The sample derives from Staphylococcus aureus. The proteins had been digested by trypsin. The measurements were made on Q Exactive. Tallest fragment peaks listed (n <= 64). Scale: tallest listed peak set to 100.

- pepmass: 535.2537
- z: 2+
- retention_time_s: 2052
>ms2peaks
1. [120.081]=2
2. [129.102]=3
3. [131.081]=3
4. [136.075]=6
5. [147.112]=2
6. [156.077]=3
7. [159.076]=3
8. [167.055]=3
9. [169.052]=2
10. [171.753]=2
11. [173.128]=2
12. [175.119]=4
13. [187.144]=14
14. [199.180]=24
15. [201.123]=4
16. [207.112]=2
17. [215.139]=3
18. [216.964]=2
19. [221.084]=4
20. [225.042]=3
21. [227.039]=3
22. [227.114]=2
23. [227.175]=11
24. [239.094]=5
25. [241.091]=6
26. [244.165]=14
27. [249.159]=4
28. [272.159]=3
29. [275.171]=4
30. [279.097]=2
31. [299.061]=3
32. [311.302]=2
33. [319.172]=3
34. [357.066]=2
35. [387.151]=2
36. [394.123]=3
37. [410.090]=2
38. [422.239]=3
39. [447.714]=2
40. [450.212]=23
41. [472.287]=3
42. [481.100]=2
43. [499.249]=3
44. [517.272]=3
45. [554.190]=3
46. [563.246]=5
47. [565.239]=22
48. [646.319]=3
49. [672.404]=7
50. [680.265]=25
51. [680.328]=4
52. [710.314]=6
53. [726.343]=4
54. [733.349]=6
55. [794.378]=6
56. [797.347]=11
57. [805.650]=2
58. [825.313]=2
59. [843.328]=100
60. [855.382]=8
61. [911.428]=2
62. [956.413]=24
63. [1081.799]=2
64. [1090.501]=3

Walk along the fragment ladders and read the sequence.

With m/z 535.2537 and charge 2+, the precursor has a neutral mass of 1068.493 Da.

With water plus a proton (19.018) as the starting point, the y ladder from the C-terminus reads:
y1 175.119: +156.101 = R
y3 319.172: +144.053 = possibly G + S (order not shown)
y4 450.212: +131.040 = M
y5 565.239: +115.027 = D
y6 680.265: +115.026 = D
y7 843.328: +163.063 = Y
y8 956.413: +113.085 = L/I
Last y -> MH+ (whole peptide): 113.09 = L/I

These steps get as far as LLYDDM{144.053}R, leaving the gaps open. Read L as L or I.

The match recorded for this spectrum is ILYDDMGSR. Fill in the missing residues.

144.053 = GS (calculated 144.053)
Whole peptide: calculated 1068.491 Da, measured 1068.493.

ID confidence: 99%
Peak assignments:
136.08	immonium Y
175.12	y1
199.18	a2
227.18	b2
279.10	int(YD)
319.17	y3
394.12	int(YDD)
450.21	y4
565.24	y5
680.27	y6
825.31	y7-18
843.33	y7
956.41	y8